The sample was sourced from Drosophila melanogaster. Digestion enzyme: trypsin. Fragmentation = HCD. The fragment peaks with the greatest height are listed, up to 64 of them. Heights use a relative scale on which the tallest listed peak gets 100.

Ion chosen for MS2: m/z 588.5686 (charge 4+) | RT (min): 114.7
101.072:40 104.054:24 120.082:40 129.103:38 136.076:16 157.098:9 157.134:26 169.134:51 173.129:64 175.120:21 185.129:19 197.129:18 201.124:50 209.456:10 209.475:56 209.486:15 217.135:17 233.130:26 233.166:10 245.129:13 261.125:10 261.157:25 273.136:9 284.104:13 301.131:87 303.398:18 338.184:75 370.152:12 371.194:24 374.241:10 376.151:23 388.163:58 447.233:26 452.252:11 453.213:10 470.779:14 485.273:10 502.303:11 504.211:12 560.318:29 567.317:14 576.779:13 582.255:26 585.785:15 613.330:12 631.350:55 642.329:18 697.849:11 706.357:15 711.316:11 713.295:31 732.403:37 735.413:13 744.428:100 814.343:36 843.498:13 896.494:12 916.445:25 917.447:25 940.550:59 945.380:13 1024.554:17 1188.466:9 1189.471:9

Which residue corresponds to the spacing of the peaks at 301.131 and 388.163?
They sit 87.032 apart, and that matches serine (S) (residue mass 87.032).

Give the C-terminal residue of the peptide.
K, that is, lysine.

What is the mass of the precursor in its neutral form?
It is 2350.245 Da, since (m/z − 1.00728) × 4 gives that value.

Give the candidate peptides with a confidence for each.
1. YHSPPEKPFSLQPVLEQINK (very high, 99%)

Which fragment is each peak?
immonium Q = 101.072, immonium F = 120.082, y1-H2O+ = 129.103, immonium Y = 136.076, y2+ = 261.157, a2+ = 273.136, b2+ = 301.131, b3-H2O+ = 370.152, internal LEQ = 371.194, y3+ = 374.241, b3+ = 388.163, internal PPEK = 452.252, y8++ = 470.779, y4-NH3+ = 485.273, y4+ = 502.303, internal PVLEQ = 567.317, b10-H2O++ = 576.779, b10++ = 585.785, y5-H2O+ = 613.330, y5+ = 631.350, b11++ = 642.329, b12-NH3++ = 697.849, b12++ = 706.357, b6+ = 711.316, y6+ = 744.428, y7+ = 843.498, y8+ = 940.550
Likely co-fragmented peptide: SLLPYDQMTMEDYR (3+, m/z 587.94): y1+ = 175.120, b2+ = 201.124, y2+ = 338.184, y3+ = 453.213, y4+ = 582.255, y5+ = 713.295, y6+ = 814.343, y7+ = 945.380, y9+ = 1188.466